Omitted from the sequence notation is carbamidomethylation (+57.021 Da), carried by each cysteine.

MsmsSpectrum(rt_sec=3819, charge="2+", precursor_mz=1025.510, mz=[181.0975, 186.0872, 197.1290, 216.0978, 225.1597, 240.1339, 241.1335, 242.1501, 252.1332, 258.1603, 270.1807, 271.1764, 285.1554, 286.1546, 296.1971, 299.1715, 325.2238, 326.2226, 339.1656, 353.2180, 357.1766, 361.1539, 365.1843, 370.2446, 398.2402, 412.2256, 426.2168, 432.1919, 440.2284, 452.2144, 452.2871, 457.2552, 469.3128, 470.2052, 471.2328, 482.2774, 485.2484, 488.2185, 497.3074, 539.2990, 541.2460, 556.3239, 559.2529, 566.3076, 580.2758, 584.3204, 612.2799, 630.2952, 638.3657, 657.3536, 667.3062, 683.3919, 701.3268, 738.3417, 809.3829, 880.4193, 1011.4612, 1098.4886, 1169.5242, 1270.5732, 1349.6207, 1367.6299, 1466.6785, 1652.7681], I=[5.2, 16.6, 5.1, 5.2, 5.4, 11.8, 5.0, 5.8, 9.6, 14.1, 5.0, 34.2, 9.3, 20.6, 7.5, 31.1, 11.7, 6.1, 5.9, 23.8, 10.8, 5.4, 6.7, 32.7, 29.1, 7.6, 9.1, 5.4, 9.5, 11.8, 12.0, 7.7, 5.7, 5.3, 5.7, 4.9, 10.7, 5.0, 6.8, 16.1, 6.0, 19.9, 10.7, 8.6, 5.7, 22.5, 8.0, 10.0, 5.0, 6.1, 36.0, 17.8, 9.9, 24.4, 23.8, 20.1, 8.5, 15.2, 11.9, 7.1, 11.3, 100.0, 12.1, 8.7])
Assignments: 186.09 b3, 197.13 internal VP, 216.10 internal SQ, 242.15 internal AGL, 258.16 internal VW-28, 270.18 internal GLV, 271.18 a4, 286.15 internal VW, 299.17 b4, 357.18 internal PTAS, 361.15 internal ASMA, 365.18 y3, 370.24 a5, 398.24 b5, 452.21 y4, 482.28 internal VWVP, 488.22 internal PTASM, 556.32 a6, 559.25 internal PTASMA, 566.31 b6-18, 580.28 y5, 584.32 b6, 667.31 y6, 683.39 b7, 738.34 y7, 809.38 y8, 880.42 y9, 1011.46 y10, 1098.49 y11, 1169.52 y12, 1270.57 y13, 1349.62 y14-18, 1367.63 y14, 1466.68 y15, 1652.77 y16
Shortlist:
- GAGLVWVPTASMAAASQSSMK (confidence 99%)
Matched intensity: 71%
Cleavages seen: 16 of 20
Organism: Leishmania mexicana
Order not fixed by the main ion series: G1-G3, S19-K21

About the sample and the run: Biological source: Leishmania mexicana MHOM/GT/2001/U1103. For digestion, trypsin was used. Acquired on Q Exactive with HCD.